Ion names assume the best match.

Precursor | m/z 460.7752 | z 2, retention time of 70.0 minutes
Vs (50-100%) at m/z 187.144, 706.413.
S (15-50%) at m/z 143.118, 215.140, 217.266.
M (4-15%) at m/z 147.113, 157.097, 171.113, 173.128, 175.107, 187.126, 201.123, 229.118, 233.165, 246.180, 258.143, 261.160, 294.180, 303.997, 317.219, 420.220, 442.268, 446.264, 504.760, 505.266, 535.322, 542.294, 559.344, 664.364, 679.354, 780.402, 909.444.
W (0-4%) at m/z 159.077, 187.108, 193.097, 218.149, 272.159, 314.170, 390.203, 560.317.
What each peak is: y1 +K = 147.113, y2 +V = 246.180, y3 +A = 317.219, y4 +E = 446.264, y5 +L = 559.344, y6 +F = 706.413, b2 +TL = 215.140, a2 = 187.144, AV-28 internal = 143.118, AV internal = 171.113, LF-28 internal = 233.165, LF internal = 261.160, LEA internal = 314.170, FLE internal = 390.203
Proposed sequence: TLFLEAVK
Est. probability: 0.99
Formula: C44H73N9O12; Theoretical neutral mass: 919.5379 Da; Mass error: -2.2 ppm; From protein: Protein diaphanous homolog 2 (DIAPH2, A0A3Q1MNK0); Species: Bos taurus; Neutral mass: 919.536 Da
Probably co-isolated: TTGIVETHFTFK/3 at m/z 460.91, with y2 = 294.180, y4 = 542.294, y5 = 679.354, y6 = 780.402, y7 = 909.444

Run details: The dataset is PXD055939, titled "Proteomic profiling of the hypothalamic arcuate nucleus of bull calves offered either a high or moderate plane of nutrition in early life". Organism(s): Bos taurus. Conditions of this sample: material: hypothalamic arcuate nucleus. The protease here was trypsin. For these measurements the instrument was Q Exactive HF and fragmentation was done by HCD.